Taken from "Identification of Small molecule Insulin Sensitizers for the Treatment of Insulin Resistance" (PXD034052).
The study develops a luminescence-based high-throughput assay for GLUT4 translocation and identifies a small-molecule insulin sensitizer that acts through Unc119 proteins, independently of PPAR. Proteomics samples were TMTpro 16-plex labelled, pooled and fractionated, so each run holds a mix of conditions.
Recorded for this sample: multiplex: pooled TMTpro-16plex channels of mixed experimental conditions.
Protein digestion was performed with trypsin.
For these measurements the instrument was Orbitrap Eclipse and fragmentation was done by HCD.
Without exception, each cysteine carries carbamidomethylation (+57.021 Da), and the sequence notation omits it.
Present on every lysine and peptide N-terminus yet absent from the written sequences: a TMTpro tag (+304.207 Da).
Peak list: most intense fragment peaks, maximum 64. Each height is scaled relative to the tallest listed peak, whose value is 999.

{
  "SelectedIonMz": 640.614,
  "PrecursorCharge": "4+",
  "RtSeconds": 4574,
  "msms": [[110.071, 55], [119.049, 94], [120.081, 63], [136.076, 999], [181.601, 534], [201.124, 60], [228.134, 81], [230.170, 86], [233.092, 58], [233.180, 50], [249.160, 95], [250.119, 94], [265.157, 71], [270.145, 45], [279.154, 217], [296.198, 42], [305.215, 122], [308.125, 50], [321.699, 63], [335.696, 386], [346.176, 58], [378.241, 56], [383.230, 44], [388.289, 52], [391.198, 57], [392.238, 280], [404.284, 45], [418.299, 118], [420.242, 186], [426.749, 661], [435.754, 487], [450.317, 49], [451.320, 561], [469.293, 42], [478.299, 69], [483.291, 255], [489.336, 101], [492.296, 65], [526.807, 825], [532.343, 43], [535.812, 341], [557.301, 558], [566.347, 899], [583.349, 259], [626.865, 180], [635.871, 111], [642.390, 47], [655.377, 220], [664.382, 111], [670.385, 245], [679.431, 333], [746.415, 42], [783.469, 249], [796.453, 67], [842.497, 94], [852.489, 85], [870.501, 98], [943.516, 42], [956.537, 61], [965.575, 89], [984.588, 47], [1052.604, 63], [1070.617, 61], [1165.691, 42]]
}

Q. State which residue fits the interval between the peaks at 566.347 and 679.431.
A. The separation is 113.084, consistent with leucine or isoleucine (L/I) at residue mass 113.084.

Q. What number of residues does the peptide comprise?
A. The peptide is 17 residues long.

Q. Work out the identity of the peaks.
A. 451.320 y1 | 566.347 y2 | 679.431 y3 | 842.497 y4 | 956.537 y5 | 420.242 b1 | 557.301 b2 | 279.154 b2^2 | 670.385 b3 | 335.696 b3^2 | 783.469 b4 | 392.238 b4^2 | 870.501 b5 | 435.754 b5^2 | 492.296 b6^2 | 1070.617 b7 | 535.812 b7^2 | 635.871 b9^2 | 664.382 b10^2 | 270.145 b2-H2O^2 | 383.230 b4-H2O^2 | 852.489 b5-H2O | 426.749 b5-H2O^2 | 965.575 b6-H2O | 483.291 b6-H2O^2 | 1052.604 b7-H2O | 526.807 b7-H2O^2 | 1165.691 b8-H2O | 583.349 b8-H2O^2 | 626.865 b9-H2O^2 | 655.377 b10-H2O^2 | 642.390 a3 | 201.124 internal LS | 228.134 internal IN | 308.125 internal SGY | 391.198 internal YIN | 110.071 Imm-H | 136.076 Imm-Y | 305.215 intact tag

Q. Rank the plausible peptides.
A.
1. DHLLSISLSGYINYLDK (prob. 99%)

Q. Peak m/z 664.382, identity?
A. The signal at m/z 664.382 is annotated b10^2: the first 10 residues (DHLLSISLSG), charge 2+.